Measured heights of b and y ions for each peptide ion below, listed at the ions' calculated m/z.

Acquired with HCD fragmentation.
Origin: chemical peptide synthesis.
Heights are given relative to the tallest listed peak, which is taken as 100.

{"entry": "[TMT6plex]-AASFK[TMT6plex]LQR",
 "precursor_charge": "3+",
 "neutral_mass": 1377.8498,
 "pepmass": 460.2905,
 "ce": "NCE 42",
 "productMz": [175.119, 301.207, 303.178, 372.244, 387.263, 416.262, 459.276, 482.305, 504.314, 538.847, 539.832, 602.876, 606.345, 1007.620, 1078.657],
 "height": [100, 22, 10, 21, 3, 10, 39, 85, 7, 14, 11, 12, 12, 2, 2],
 "ann": ["y1", "b1", "y2", "b2", "y4++", "y3", "b3", "b5++", "y6++", "b6++", "y7++", "b7++", "b4", "y6", "y7"]}

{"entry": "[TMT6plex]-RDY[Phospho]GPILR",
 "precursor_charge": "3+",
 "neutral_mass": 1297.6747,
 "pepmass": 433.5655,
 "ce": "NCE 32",
 "productMz": [175.119, 193.639, 249.674, 251.153, 278.184, 288.203, 372.668, 401.178, 401.287, 449.705, 498.340, 506.247, 555.361, 562.789, 798.391, 801.349, 913.418, 1011.486],
 "height": [94, 15, 37, 50, 5, 46, 14, 47, 28, 63, 49, 100, 32, 28, 15, 13, 5, 9],
 "ann": ["y1", "b1++", "y4++", "b2++", "y5++", "y2", "b3++", "b4++", "y3", "b5++", "y4", "b6++", "y5", "b7++", "y6", "b4", "y7", "b6"]}

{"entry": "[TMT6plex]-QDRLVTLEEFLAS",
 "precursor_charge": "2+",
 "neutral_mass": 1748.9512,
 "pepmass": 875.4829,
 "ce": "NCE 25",
 "productMz": [177.087, 290.171, 437.239, 473.256, 528.324, 592.845, 657.367, 730.901, 787.443, 822.962, 841.509, 1055.641, 1184.684, 1277.710, 1313.726, 1460.795],
 "height": [2, 2, 1, 5, 3, 6, 16, 52, 98, 100, 3, 2, 1, 2, 2, 2],
 "ann": ["y2", "y3", "y4", "b2", "b7++", "b8++", "b9++", "b10++", "b11++", "b12++", "b5", "b7", "b8", "y11", "b9", "b10"]}

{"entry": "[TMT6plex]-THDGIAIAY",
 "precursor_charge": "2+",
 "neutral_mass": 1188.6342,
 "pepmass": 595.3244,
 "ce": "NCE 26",
 "productMz": [182.081, 253.118, 320.666, 366.202, 377.208, 412.727, 468.277, 469.269, 504.787, 583.304, 640.325, 753.409, 824.446, 937.530, 1008.568],
 "height": [4, 7, 5, 1, 20, 100, 1, 30, 21, 2, 3, 8, 22, 9, 2],
 "ann": ["y1", "y2", "b4++", "y3", "b5++", "b6++", "b2", "b7++", "b8++", "b3", "b4", "b5", "b6", "b7", "b8"]}

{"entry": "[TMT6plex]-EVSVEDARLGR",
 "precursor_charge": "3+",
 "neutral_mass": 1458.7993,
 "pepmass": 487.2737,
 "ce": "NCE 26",
 "productMz": [175.119, 232.140, 286.685, 344.198, 345.224, 359.213, 458.281, 545.313, 551.304, 558.298, 643.351, 644.382, 773.424, 888.451],
 "height": [3, 1, 100, 7, 2, 2, 2, 4, 2, 1, 3, 4, 3, 39],
 "ann": ["y1", "y2", "y5++", "y6++", "y3", "b1", "b2", "b3", "y10++", "b8++", "b10++", "b4", "b5", "b6"]}

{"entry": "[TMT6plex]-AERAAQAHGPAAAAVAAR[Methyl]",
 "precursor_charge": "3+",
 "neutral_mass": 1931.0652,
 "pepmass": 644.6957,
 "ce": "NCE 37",
 "productMz": [189.135, 293.679, 301.207, 329.198, 331.209, 406.243, 428.746, 430.277, 464.264, 501.314, 503.283, 532.794, 561.304, 572.352, 609.831, 643.389, 680.868, 714.426, 716.386, 751.919, 801.439, 811.478, 836.958, 868.500, 927.521, 1005.559, 1064.580],
 "height": [65, 7, 7, 7, 7, 7, 18, 8, 21, 19, 20, 71, 87, 22, 14, 27, 28, 15, 23, 44, 13, 73, 11, 100, 24, 11, 23],
 "ann": ["y1", "b3++", "b1", "b4++", "y3", "y9++", "b6++", "y4", "b7++", "y5", "y11++", "b8++", "b9++", "y6", "b10++", "y7", "b12++", "y8", "b13++", "y16++", "b15++", "y9", "b16++", "y10", "b7", "y11", "b8"]}

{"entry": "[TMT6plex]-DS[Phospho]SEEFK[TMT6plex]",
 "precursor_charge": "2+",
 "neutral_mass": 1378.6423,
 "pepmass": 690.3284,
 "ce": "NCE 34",
 "productMz": [345.197, 376.276, 512.195, 523.344, 652.387, 728.270, 781.429, 857.313, 868.461, 1004.381, 1035.460],
 "height": [100, 74, 26, 57, 43, 11, 17, 14, 60, 7, 12],
 "ann": ["b1", "y1", "b2", "y2", "y3", "b4", "y4", "b5", "y5", "b6", "y6"]}

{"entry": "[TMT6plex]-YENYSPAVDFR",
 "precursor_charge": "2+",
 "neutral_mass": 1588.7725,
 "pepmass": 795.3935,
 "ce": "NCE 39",
 "productMz": [175.119, 322.187, 393.234, 437.214, 522.276, 636.319, 704.373, 791.405, 799.382, 886.414, 954.468, 1054.504, 1068.511, 1197.553, 1268.600],
 "height": [18, 100, 10, 2, 9, 13, 4, 2, 8, 9, 1, 3, 2, 1, 3],
 "ann": ["y1", "y2", "b1", "y3", "b2", "b3", "y6", "y7", "b4", "b5", "y8", "b7", "y9", "y10", "b9"]}

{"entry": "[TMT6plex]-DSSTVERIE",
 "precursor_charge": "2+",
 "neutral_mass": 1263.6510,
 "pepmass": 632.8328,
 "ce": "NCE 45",
 "productMz": [148.060, 261.145, 345.197, 417.246, 432.229, 502.764, 519.261, 546.288, 620.309, 719.377, 848.420, 920.468],
 "height": [34, 16, 100, 28, 16, 23, 26, 8, 65, 28, 26, 25],
 "ann": ["y1", "y2", "b1", "y3", "b2", "b7++", "b3", "y4", "b4", "b5", "b6", "y8"]}

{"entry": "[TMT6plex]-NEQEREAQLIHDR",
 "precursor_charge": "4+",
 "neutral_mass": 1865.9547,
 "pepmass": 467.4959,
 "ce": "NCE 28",
 "productMz": [175.119, 214.106, 270.648, 290.146, 327.190, 344.213, 427.205, 443.733, 473.256, 508.254, 540.289, 543.773, 601.314, 607.802, 633.831, 653.373, 664.344, 720.886, 730.357, 762.382, 1214.596],
 "height": [23, 20, 4, 12, 1, 3, 63, 3, 4, 9, 21, 30, 2, 100, 1, 6, 39, 6, 1, 1, 2],
 "ann": ["y1", "y3++", "y4++", "y2", "y5++", "b1", "y3", "b5++", "b2", "b6++", "y4", "b7++", "b3", "b8++", "y10++", "y5", "b9++", "b10++", "b4", "y12++", "b8"]}